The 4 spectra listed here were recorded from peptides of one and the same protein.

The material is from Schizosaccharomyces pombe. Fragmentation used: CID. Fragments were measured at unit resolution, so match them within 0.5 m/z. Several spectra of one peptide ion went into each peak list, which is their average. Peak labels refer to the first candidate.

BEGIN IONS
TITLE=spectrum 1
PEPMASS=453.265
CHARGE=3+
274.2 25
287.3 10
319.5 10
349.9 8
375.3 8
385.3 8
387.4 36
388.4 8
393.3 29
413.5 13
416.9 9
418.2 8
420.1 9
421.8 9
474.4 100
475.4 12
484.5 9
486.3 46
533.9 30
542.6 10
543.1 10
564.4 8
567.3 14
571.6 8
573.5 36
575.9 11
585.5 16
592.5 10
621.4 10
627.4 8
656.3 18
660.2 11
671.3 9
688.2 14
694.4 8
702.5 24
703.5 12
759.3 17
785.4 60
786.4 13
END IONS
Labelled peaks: 274.2 [y2 +VR]; 387.4 [y3 +I]; 474.4 [y4 +S]; 573.5 [y5 +V]; 287.3 [y5^2]; 702.5 [y6 +E]; 385.3 [b3 +RLD]; 585.5 [b5 +IS]; 656.3 [b6 +A]; 785.4 [b7 +E]; 393.3 [b7^2]; 486.3 [b9^2 +VS]; 543.1 [b10^2 +I]; 592.5 [b11^2 or y11-H2O^2]; 388.4 [y3+i]; 475.4 [y4+i]; 703.5 [y6+i]; 786.4 [b7+i]
Proposed sequence: RLDISAEVSIVR, confident

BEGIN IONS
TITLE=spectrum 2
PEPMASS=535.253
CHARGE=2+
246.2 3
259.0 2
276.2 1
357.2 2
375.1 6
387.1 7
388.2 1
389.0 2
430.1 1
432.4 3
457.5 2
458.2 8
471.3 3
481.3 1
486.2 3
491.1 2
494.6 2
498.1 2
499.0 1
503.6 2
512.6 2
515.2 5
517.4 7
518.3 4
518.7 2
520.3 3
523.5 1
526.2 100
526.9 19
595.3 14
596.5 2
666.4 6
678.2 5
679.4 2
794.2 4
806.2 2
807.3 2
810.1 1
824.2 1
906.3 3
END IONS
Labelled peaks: 246.2 [y2 +VK]; 375.1 [y3 +E]; 595.3 [y5 +GY]; 666.4 [y6 +A]; 794.2 [y7 +Q]; 471.3 [y8^2 +M[Oxidation]]; 520.3 [y4-H2O]; 387.1 [b3-NH3]; 458.2 [b4-NH3]; 515.2 [b5-NH3]; 678.2 [b6-NH3]; 806.2 [b7-H2O]; 807.3 [b7-NH3]; 906.3 [b8-NH3]; 526.2 [prec-H2O^2]; 388.2 [b3-NH3+i]
Proposed sequence: QM[Oxidation]QAGYEVK, confident

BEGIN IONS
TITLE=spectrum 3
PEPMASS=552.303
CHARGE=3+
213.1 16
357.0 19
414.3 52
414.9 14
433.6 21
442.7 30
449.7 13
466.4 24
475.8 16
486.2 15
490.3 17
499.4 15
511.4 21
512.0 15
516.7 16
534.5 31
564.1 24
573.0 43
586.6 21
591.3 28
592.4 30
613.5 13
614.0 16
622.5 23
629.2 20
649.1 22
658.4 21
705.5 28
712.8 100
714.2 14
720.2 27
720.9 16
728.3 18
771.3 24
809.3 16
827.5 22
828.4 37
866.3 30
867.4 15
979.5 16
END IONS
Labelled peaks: 466.4 [y3 +YQR]; 629.2 [y4 +Y]; 827.5 [y6 +PT]; 414.3 [y6^2]; 442.7 [y7^2 +G]; 499.4 [y8^2 +L]; 573.0 [y9^2 +F]; 622.5 [y10^2 +V]; 213.1 [b2 +LV]; 511.4 [b5 +AQV]; 658.4 [b6 +F]; 828.4 [b8 +LG]; 414.9 [b8^2]; 613.5 [y10-H2O^2]; 586.6 [b11-H2O^2]; 771.3 [y13^2 or b7]
Proposed sequence: LVAQVFLGPTYYQR, confident

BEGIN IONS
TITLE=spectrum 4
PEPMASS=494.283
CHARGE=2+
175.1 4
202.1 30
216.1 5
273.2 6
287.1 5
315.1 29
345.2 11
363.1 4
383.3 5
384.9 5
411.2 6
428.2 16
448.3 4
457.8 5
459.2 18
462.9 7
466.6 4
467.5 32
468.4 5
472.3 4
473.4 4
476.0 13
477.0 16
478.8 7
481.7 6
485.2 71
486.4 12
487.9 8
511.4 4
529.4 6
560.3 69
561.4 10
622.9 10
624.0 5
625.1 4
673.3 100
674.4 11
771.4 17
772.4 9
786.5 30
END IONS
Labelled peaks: 175.1 [y1 +R]; 345.2 [y3 +GL]; 459.2 [y4 +N]; 560.3 [y5 +T]; 673.3 [y6 +I]; 786.5 [y7 +I]; 202.1 [b2 +SN]; 315.1 [b3 +I]; 428.2 [b4 +I]; 529.4 [b5 +T]; 411.2 [b4-NH3]; 511.4 [b5-H2O]; 287.1 [a3]; 485.2 [prec-H2O^2]; 561.4 [y5+i]; 674.4 [y6+i]
Proposed sequence: SNIITNGLR, confident

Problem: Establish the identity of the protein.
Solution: DNA-directed RNA polymerase II subunit RPB2 (rpb2, Q02061).

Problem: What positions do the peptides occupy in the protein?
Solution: SNIITNGLR (436-444), RLDISAEVSIVR (592-603), QMQAGYEVK (699-707), LVAQVFLGPTYYQR (1070-1083).

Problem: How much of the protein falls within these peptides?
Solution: The peptides cover 44 of the 1210 residues, i.e. 4%.